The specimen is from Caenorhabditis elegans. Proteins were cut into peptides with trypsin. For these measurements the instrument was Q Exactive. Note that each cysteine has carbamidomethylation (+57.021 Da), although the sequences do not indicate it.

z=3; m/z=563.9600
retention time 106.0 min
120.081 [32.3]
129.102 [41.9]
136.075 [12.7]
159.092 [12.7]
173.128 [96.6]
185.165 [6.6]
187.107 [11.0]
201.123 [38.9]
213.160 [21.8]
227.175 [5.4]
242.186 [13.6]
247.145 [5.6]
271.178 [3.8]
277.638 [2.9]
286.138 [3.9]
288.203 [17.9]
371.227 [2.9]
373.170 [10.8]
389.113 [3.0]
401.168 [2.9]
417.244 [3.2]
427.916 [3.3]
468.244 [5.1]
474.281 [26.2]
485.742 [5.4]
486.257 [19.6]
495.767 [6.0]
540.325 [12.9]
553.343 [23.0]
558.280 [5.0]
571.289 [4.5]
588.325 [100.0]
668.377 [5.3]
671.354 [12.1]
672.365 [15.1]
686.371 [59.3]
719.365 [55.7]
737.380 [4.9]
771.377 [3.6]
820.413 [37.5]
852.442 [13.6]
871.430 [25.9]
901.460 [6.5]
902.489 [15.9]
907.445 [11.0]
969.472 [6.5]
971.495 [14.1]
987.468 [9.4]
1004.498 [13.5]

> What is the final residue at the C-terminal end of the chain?
Arginine, R.

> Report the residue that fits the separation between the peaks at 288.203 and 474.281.
Subtraction gives 186.078, which matches the residue mass of tryptophan (W) (186.079).

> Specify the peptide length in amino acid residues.
14 residues in total.

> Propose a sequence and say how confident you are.
SLLKEDPSTMNWLR - 0.99

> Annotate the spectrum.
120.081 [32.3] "n/a"
129.102 [41.9] "n/a"
136.075 [12.7] "n/a"
159.092 [12.7] "Imm-W"
173.128 [96.6] "a(2)"
185.165 [6.6] "n/a"
187.107 [11.0] "n/a"
201.123 [38.9] "b(2)"
213.160 [21.8] "n/a"
227.175 [5.4] "internal-LL"
242.186 [13.6] "internal-LK"
247.145 [5.6] "n/a"
271.178 [3.8] "y(2)-17"
277.638 [2.9] "n/a"
286.138 [3.9] "internal-PST"
288.203 [17.9] "y(2)"
371.227 [2.9] "internal-LKE"
373.170 [10.8] "internal-KED"
389.113 [3.0] "n/a"
401.168 [2.9] "internal-DPST"
417.244 [3.2] "n/a"
427.916 [3.3] "n/a"
468.244 [5.1] "n/a"
474.281 [26.2] "y(3)"
485.742 [5.4] "n/a"
486.257 [19.6] "b(9)^2"
495.767 [6.0] "n/a"
540.325 [12.9] "n/a"
553.343 [23.0] "n/a"
558.280 [5.0] "parent-17^3"
571.289 [4.5] "n/a"
588.325 [100.0] "y(4)"
668.377 [5.3] "n/a"
671.354 [12.1] "n/a"
672.365 [15.1] "n/a"
686.371 [59.3] "b(6)"
719.365 [55.7] "y(5)"
737.380 [4.9] "n/a"
771.377 [3.6] "n/a"
820.413 [37.5] "y(6)"
852.442 [13.6] "b(8)-18"
871.430 [25.9] "n/a"
901.460 [6.5] "n/a"
902.489 [15.9] "n/a"
907.445 [11.0] "y(7)"
969.472 [6.5] "n/a"
971.495 [14.1] "b(9)"
987.468 [9.4] "y(8)-17"
1004.498 [13.5] "y(8)"

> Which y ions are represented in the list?
y2, y3, y4, y5, y6, y7 and y8.